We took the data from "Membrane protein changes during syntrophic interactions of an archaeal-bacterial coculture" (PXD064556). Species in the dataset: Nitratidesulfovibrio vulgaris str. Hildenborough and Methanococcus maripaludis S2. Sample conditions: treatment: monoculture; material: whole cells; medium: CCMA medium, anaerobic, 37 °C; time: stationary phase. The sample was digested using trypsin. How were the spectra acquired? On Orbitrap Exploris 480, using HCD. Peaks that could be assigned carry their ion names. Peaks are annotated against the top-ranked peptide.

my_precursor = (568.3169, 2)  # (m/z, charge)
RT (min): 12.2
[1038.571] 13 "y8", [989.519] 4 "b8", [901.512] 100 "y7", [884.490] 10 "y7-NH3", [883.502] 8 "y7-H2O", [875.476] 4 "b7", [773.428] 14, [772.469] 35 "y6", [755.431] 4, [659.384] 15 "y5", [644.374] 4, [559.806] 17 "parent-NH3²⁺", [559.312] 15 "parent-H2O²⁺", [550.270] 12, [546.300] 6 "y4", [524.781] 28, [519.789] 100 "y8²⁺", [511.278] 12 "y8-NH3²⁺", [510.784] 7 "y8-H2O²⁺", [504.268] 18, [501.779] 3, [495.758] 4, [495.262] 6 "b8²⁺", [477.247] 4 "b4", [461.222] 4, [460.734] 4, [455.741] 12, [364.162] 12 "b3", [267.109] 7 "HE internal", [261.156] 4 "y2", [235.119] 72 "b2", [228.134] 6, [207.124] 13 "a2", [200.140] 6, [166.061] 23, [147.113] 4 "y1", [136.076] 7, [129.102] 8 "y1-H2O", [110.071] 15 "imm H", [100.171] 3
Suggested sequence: PHEILRENK
Reliability: 0.99
Modifications: none; Formula: C49H82N16O15; Precursor error: +4.1 ppm; Bonds covered: 7 of 8; Protein: Large ribosomal subunit protein uL16 (rpl10e, Q6LXR0); Location: 90-98; Species: Methanococcus maripaludis; Precursor neutral mass: 1134.619 Da